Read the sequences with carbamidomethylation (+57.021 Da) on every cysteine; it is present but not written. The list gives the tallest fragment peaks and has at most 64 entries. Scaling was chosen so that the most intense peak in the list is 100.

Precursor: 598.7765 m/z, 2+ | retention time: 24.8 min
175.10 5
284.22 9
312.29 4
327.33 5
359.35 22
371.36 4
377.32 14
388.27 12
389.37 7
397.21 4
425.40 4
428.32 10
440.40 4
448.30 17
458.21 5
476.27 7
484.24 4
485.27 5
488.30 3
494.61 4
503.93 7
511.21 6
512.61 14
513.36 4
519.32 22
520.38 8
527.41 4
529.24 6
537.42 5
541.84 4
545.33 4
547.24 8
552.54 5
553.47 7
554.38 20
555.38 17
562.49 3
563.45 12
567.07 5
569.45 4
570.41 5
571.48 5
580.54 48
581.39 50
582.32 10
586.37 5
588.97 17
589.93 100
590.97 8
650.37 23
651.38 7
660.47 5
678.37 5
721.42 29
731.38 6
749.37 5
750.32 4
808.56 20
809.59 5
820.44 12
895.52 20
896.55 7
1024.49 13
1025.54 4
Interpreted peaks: y3 +TEK = 377.32; y5 +AA = 519.32; y6 +M = 650.37; y7 +A = 721.42; y8 +S = 808.56; y9 +S = 895.52; y10 +E = 1024.49; y11²⁺ +T = 563.45; b5 = 476.27; b6 +A = 547.24; b7 +M = 678.37; b8 +A = 749.37; b9 +A = 820.44; y3-H2O = 359.35; y11-H2O²⁺ = 554.38; b3-H2O = 284.22; b4-H2O = 371.36; b5-H2O = 458.21; b6-H2O = 529.24; b8-H2O = 731.38; y4 or a5 = 448.30; precursor-H2O²⁺ = 589.93; y5+i = 520.38; y6+i = 651.38; y8+i = 809.59; y9+i = 896.55; y10+i = 1025.54
Peptide call: ATESSAMAATEK
Certainty: 0.99
Elemental formula: C47H81N13O21S; Monoisotopic mass: 1195.5391 Da; Mass error: -0.5 ppm; Share of listed intensity explained: 56%; Bond coverage: 9 of 11; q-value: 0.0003; Source protein: NADH dehydrogenase [ubiquinone] 1 alpha subcomplex subunit 7 (Ndufa7, A0A068BGR9); Precursor neutral mass: 1195.538 Da

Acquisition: Sample from Mus musculus. Sample conditions: run type: fraction series; material: brain; extract: whole proteome, in-gel tryptic digest; fraction: 12. Enzyme: trypsin. The mass spectrometer used was LTQ Orbitrap, with CID as the fragmentation method. The fragment scans are low resolution (about ±0.5 m/z).